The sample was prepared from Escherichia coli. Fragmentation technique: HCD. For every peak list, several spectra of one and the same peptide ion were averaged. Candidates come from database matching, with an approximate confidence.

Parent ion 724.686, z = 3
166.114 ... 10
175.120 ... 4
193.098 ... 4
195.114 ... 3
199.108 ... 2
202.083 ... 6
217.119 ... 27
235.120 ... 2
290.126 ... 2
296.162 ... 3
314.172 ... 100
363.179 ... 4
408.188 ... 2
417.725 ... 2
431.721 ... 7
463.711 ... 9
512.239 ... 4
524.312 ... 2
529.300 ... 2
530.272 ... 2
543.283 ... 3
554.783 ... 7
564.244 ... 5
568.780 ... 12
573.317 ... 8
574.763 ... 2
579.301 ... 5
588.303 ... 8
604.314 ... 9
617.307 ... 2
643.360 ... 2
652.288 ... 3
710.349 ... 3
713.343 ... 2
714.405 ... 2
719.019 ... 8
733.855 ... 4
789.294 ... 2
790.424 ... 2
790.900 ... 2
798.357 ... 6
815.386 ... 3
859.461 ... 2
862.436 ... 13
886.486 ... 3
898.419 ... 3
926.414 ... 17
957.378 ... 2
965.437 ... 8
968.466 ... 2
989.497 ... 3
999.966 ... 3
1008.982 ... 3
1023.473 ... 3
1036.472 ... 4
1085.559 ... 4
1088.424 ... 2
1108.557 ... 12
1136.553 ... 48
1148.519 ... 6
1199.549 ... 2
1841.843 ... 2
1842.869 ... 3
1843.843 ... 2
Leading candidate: GYTDRIGSDAYNQALSERR (90%)
Mods: none
Calculated monoisotopic mass: 2171.0356 Da
Explained intensity: 14%
Backbone bonds with an ion: 6 of 18
Labelled peaks: y1 at 175.120; y2^2+ at 166.114; y10^2+ at 604.314; y13^2+ at 733.855; b9 at 965.437; b10 at 1036.472; b11 at 1199.549; b17 at 1841.843; y4-NH3 at 530.272; y5-NH3 at 643.360; a2 at 193.098; prec-NH3^3+ at 719.019; b17 13C at 1842.869; b17 13C2 at 1843.843